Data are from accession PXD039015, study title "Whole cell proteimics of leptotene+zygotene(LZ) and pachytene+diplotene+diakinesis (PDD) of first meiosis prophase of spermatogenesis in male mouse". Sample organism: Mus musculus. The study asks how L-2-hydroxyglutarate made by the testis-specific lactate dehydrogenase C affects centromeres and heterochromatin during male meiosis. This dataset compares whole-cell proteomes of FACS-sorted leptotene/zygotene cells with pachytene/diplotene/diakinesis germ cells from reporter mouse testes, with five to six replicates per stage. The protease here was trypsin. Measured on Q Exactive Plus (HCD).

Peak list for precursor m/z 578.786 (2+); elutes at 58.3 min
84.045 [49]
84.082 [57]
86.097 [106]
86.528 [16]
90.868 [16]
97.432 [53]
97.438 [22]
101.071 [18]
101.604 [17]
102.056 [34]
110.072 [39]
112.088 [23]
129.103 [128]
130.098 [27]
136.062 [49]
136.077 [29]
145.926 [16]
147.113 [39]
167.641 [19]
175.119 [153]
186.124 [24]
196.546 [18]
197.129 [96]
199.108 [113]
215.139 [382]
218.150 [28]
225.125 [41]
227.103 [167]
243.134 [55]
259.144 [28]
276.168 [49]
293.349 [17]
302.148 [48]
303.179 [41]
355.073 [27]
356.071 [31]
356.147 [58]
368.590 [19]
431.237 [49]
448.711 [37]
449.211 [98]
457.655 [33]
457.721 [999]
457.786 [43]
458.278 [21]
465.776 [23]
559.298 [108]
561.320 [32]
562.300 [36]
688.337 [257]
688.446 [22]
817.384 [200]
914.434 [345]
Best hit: ELPEEQQQR
Assignment confidence: secure
Elemental formula: C47H77N15O19; Bond coverage: 7 of 8; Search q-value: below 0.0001; From protein: Serine/threonine-protein phosphatase 6 regulatory subunit 1 (Ppp6r1, Q7TSI3); Protein positions: 493-501; Precursor neutral mass: 1155.557 Da; Residues the ladder does not order: E1-L2
Peak assignments: y(1) = 175.119, y(2) = 303.179, y(3) = 431.237, y(4) = 559.298, y(5) = 688.337, y(6) = 817.384, y(7) = 914.434, y(7) 2+ = 457.721, b(2) = 243.134, y(7)-H2O 2+ = 448.711, y(7)-NH3 2+ = 449.211, b(2)-H2O = 225.125, a(1) = 102.056, a(2) = 215.139, internal PE-CO = 199.108, internal PE = 227.103, internal PEE = 356.147, imm E-H2O = 84.045, imm L/I = 86.097, imm Q = 101.071, imm R-NH3 = 112.088